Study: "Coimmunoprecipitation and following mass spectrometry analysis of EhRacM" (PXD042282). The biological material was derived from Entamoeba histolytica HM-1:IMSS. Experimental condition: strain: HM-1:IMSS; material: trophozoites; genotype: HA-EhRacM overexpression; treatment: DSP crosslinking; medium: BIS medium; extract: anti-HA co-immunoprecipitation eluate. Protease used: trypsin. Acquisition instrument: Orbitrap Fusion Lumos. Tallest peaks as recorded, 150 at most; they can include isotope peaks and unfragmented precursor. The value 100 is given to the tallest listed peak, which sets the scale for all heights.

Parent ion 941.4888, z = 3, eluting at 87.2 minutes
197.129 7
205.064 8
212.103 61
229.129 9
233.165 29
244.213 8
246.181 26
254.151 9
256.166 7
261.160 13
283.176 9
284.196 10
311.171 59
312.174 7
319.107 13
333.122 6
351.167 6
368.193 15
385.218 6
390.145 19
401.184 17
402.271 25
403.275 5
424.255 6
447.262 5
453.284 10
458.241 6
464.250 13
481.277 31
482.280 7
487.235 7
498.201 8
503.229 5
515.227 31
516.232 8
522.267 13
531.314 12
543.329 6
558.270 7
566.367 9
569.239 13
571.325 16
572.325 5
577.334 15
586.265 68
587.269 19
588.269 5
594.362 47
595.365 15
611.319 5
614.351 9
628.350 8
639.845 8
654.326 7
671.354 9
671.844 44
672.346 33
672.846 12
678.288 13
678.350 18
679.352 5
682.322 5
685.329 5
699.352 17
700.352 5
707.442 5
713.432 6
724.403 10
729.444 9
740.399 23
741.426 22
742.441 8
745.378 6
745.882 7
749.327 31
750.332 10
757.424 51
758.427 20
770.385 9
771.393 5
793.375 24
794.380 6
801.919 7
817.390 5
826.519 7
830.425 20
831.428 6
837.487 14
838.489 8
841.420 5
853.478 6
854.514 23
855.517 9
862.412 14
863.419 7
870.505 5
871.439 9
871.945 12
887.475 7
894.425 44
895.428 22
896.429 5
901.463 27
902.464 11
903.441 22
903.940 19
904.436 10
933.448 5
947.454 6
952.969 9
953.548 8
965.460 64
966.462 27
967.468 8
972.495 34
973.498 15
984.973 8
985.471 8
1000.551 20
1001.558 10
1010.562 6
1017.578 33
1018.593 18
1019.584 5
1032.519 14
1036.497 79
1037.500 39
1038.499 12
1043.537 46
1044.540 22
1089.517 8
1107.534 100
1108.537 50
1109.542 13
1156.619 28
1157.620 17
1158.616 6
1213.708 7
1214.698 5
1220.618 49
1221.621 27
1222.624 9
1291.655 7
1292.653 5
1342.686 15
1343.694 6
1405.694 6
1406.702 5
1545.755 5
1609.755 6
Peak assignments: y_2 +VK (246.181), y_4 +GV (402.271), y_5 +E (531.314), y_6 +M[Oxidation] (678.350), y_7 +D (793.375), y_8 +T (894.425), y_9 +A (965.460), y_10 +A (1036.497), y_11 +A (1107.534), y_12 +L (1220.618), y_13 +A (1291.655), y_14 +N (1405.694), y_16 +GM[Oxidation] (1609.755), y_18²⁺ +PV (903.441), y_19²⁺ +Y (984.973), b_2 +LF (261.160), b_5 +PNV (571.325), b_6 +G (628.350), b_7 +L (741.426), b_8 +L (854.514), b_9 +Y (1017.578), b_11 +PV (1213.708), y_6-CH4SO (614.351), y_8-CH4SO (830.425), y_9-CH4SO (901.463), y_9-H2O (947.454), y_10-CH4SO (972.495), y_11-CH4SO (1043.537), y_11-H2O (1089.517), y_12-CH4SO (1156.619), y_16-CH4SO (1545.755), y_18-CH4SO²⁺ (871.439), y_19-CH4SO²⁺ (952.969), y_20-H2O²⁺ (1032.519), b_6-NH3 (611.319), b_7-NH3 (724.403), b_8-NH3 (837.487), b_9-NH3 (1000.551), a_2 (233.165), a_5 (543.329), a_7 (713.432), a_8 (826.519), int PVG (254.151), int ALA (256.166), int GLL (284.196), int PNV (311.171), int GM[Oxidation]N (319.107), int M[Oxidation]NA (333.122), int PNVG (368.193), int GM[Oxidation]NA (390.145), int PVGM[Oxidation] (401.184), int GLLY (447.262), int FPNV (458.241), int PNVGL (481.277), int PVGM[Oxidation]N (515.227), int PVGM[Oxidation]NA (586.265), int PNVGLL (594.362), int PNV M+1 (312.174), y_4 M+1 (403.275), int PNVGL M+1 (482.280), int PVGM[Oxidation]N M+1 (516.232), b_5 M+1 (572.325), int PVGM[Oxidation]NA M+1 (587.269), int PVGM[Oxidation]NA M+2 (588.269), int PNVGLL M+1 (595.365), y_6 M+1 (679.352), y_7 M+1 (794.380), y_8-CH4SO M+1 (831.428), b_8-NH3 M+1 (838.489), b_8 M+1 (855.517), y_18-CH4SO²⁺ M+1 (871.945), y_8 M+1 (895.428), y_8 M+2 (896.429), y_9-CH4SO M+1 (902.464), y_18²⁺ M+1 (903.940), y_18²⁺ M+2 (904.436), y_9 M+1 (966.462), y_9 M+2 (967.468), y_10-CH4SO M+1 (973.498), y_19²⁺ M+1 (985.471), b_9-NH3 M+1 (1001.558), y_10 M+1 (1037.500), y_10 M+2 (1038.499), y_11-CH4SO M+1 (1044.540), y_11 M+1 (1108.537), y_11 M+2 (1109.542), y_12-CH4SO M+1 (1157.620), y_12-CH4SO M+2 (1158.616), y_12 M+1 (1221.621), y_12 M+2 (1222.624), y_13 M+1 (1292.653), y_14 M+1 (1406.702)
Putative peptide: LFPNVGLLYPVGM[Oxidation]NALAAATDM[Oxidation]EGVVK
Reliability: 99%
Theoretical neutral mass: 2821.4394 Da
Error: +1.8 ppm
Cleavages seen: 19 of 26
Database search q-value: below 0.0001
Residues whose order the peaks leave open: L1-F2, P3-V5, P10-V11, G12-M13, G24-V25, V26-K27